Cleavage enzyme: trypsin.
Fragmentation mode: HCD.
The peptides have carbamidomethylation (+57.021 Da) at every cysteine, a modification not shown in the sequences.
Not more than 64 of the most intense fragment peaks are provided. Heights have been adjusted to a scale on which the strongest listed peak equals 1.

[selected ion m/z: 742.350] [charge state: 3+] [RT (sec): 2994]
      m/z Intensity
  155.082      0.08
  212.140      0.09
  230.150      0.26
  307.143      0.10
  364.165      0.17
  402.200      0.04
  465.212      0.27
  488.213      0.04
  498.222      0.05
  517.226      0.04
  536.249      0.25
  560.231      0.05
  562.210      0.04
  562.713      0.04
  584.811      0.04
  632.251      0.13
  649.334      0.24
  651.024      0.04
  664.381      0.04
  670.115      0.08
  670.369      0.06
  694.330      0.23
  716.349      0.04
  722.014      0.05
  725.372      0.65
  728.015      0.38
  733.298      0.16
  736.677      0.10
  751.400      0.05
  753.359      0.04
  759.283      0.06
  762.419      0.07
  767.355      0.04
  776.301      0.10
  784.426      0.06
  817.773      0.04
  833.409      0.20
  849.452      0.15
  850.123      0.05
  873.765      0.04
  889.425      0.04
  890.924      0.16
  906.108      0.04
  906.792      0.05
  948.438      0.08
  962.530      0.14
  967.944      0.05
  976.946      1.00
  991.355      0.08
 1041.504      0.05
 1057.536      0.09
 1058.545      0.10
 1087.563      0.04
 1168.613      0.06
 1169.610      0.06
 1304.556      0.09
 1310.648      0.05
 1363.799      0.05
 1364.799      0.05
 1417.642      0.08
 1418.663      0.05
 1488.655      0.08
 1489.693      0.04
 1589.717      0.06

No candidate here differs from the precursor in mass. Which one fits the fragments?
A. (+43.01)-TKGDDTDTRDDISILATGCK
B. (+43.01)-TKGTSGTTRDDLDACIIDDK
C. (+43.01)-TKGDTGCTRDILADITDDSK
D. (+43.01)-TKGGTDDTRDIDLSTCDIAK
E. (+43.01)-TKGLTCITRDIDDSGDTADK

Choose A, (+43.01)-TKGDDTDTRDDISILATGCK.

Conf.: high
Labelled peaks: 307.143 [y2+]; 364.165 [y3+]; 465.212 [y4+]; 488.213 [int DTRD]; 517.226 [b9++]; 536.249 [y5+]; 560.231 [b5+]; 649.334 [y6+]; 694.330 [y19+++]; 725.372 [y13++]; 736.677 [precursor-NH3+++]; 759.283 [b7-NH3+]; 762.419 [y7+]; 776.301 [b7+]; 833.409 [y15++]; 849.452 [y8+]; 890.924 [y16++]; 948.438 [y17++]; 962.530 [y9+]; 967.944 [y18-H2O++]; 976.946 [y18++]